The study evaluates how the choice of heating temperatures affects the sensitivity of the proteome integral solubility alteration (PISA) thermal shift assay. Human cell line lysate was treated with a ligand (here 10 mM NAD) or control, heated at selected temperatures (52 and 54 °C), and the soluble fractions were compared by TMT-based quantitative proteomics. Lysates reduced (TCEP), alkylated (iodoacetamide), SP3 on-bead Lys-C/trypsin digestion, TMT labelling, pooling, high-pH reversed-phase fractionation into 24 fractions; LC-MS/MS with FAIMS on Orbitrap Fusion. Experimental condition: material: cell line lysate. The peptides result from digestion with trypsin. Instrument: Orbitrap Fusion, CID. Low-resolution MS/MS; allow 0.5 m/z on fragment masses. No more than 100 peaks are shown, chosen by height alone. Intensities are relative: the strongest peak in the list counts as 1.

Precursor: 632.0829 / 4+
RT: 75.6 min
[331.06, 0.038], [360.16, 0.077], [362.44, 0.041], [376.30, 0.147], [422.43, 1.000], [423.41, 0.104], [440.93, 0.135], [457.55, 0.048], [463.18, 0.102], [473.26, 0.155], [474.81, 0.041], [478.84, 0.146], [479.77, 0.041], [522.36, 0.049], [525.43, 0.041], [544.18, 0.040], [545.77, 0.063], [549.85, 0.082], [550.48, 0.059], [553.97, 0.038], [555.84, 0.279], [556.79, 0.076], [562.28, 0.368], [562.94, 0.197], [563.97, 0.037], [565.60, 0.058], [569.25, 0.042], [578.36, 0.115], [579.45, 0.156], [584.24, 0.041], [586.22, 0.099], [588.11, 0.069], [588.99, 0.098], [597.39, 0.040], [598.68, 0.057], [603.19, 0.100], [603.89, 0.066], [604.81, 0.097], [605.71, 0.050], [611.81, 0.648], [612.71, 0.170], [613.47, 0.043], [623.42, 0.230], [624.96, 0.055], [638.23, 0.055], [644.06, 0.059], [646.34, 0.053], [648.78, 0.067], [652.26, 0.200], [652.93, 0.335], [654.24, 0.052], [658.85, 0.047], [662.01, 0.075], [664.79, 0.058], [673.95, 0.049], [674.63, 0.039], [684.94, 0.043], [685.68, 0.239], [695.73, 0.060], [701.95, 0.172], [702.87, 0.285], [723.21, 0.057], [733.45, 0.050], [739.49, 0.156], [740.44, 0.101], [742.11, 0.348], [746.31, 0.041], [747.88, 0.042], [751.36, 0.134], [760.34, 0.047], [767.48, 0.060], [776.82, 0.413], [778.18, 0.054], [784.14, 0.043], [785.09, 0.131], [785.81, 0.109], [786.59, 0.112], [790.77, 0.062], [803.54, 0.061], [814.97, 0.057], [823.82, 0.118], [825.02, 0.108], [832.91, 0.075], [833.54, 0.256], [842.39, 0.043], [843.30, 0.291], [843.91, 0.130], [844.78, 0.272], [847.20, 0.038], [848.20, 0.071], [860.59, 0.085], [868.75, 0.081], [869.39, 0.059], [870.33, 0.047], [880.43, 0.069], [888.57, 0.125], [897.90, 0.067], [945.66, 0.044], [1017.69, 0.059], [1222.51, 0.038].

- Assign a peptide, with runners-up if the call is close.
  [TMT6plex]-GMYGIENEVFLSLPC[Carbamidomethyl]ILNAR
Confidence: 99%

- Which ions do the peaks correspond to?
  360.16: y3; 422.43: y7(2+); 473.26: y4; 478.84: y8(2+); 562.28: b8(2+); 586.22: y5; 611.81: b9(2+); 638.23: b4; 652.26: y11(2+); 685.68: b10(2+); 701.95: y12(2+); 742.11: b11(2+); 746.31: y6; 751.36: b5; 785.81: b12(2+); 823.82: y14(2+); 843.30: y7; 880.43: b6; 1222.51: b9